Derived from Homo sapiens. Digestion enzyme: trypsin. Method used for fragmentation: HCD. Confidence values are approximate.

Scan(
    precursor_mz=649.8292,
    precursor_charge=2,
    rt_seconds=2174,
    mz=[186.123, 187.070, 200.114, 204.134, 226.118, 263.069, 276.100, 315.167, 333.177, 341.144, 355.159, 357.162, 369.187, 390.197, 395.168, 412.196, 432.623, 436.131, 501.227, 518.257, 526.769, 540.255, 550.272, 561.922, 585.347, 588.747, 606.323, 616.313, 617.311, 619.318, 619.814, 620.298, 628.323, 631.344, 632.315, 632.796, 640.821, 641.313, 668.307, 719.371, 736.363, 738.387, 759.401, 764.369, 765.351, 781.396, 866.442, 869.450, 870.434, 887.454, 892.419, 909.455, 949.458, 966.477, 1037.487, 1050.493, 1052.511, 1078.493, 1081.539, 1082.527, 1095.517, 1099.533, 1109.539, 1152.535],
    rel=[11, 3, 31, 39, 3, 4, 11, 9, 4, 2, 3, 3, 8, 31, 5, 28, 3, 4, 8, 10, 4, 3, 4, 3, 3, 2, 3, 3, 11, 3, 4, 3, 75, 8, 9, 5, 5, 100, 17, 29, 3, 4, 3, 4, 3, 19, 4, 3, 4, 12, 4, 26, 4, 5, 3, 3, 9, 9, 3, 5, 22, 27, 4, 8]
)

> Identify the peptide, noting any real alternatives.
(carb)-RPDQQLQGEGK [0.99]

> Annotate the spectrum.
204.13 y2
333.18 y3
390.20 y4
518.26 y5
631.34 y6
759.40 y7
887.45 y8
1099.53 y10
550.27 y10^2
200.11 b1
412.20 b3
540.26 b4
668.31 b5
781.40 b6
909.46 b7
966.48 b8
1095.52 b9
1152.54 b10
186.12 y2-H2O
315.17 y3-H2O
501.23 y5-NH3
869.45 y8-H2O
870.43 y8-NH3
1081.54 y10-H2O
395.17 b3-NH3
764.37 b6-NH3
892.42 b7-NH3
949.46 b8-NH3
1078.49 b9-NH3
640.82 precursor-H2O^2
641.31 precursor-NH3^2
187.07 GE internal
341.14 PDQ internal

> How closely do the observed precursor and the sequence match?
That is an error of +4.9 ppm, since the calculated m/z is 649.8260.

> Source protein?
SERPINE1 mRNA-binding protein 1 (SERBP1, Q8NC51), residues 112 to 122.

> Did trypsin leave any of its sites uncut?
None present.